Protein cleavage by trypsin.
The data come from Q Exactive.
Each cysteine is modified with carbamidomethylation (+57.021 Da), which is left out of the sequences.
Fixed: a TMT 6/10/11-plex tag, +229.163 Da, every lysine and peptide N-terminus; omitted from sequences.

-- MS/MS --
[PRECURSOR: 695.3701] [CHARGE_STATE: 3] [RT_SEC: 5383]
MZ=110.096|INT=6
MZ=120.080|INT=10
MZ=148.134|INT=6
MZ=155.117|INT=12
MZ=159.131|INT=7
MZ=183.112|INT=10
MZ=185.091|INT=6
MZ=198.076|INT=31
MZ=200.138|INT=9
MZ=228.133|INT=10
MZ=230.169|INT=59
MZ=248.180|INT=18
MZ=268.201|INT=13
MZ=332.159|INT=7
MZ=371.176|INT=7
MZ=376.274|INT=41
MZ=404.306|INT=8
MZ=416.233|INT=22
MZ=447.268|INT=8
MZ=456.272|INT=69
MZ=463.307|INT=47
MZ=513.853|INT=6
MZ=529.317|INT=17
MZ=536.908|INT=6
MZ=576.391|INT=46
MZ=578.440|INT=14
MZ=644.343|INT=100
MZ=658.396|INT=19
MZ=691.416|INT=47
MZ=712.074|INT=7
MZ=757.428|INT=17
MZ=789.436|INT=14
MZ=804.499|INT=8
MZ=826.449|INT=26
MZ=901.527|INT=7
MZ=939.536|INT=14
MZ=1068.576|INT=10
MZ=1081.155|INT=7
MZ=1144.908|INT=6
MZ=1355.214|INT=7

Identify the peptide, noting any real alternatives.
- GELDLS[Phospho]LENLDLSK, 0.99

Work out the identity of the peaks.
200.138: NL-CO internal, 228.133: NL internal, 230.169: tag ion, 376.274: y1, 416.233: b2, 463.307: y2, 529.317: b3, 576.391: y3, 644.343: b4, 691.416: y4, 757.428: b5, 804.499: y5, 826.449: b6-H3PO4, 939.536: b7-H3PO4, 1068.576: b8-H3PO4